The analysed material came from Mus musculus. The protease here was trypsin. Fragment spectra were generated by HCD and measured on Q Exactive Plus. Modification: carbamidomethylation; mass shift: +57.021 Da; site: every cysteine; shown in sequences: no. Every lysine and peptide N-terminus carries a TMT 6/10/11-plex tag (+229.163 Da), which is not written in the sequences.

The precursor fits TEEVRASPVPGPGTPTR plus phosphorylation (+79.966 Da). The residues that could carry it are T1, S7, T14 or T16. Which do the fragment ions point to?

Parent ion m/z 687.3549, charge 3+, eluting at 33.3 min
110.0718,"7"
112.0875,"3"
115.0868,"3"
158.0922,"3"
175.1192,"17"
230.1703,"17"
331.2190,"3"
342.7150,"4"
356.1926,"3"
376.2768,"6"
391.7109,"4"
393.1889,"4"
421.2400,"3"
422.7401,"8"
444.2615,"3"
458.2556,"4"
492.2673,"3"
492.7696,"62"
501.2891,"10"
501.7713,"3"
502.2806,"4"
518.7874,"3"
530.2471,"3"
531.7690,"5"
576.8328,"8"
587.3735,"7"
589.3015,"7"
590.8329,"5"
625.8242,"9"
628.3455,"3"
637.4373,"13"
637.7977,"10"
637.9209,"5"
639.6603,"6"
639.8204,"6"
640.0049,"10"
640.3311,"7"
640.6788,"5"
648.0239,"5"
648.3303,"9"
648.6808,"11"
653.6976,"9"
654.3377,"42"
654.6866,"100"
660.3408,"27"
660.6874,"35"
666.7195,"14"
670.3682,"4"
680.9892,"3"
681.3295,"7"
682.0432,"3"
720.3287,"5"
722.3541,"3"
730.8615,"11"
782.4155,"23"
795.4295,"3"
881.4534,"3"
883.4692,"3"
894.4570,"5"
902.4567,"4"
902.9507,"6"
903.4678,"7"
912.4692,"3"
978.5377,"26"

With the modification at S7, the peptide reads TEEVRAS[+79.9663]PVPGPGTPTR. The modification must be on S7, not on T1, to fit b5++ at 422.7401, b6++ at 458.2556 and b3 at 589.3015. The fragment evidence, b9++ at 639.8204, y8 at 782.4155 and y10 at 978.5377, agrees with S7 but not with T14. There is a fit between b9++ at 639.8204, y8 at 782.4155 and y10 at 978.5377 and S7, and none between b9++ at 639.8204, y8 at 782.4155 and y10 at 978.5377 and T16.

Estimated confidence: high
Assigned peaks:
175.12 y1
628.35 y6
782.42 y8
391.71 y8++
978.54 y10
331.22 b1
589.30 b3
422.74 b5++
458.26 b6++
639.82 b9++
158.09 y1-NH3
356.19 y3-NH3
670.37 b4-H2O
492.77 b7-H3PO4++
590.83 b9-H3PO4++
795.43 b14-H3PO4++
654.69 parent-H3PO4+++
112.09 imm R-NH3
230.17 cleaved tag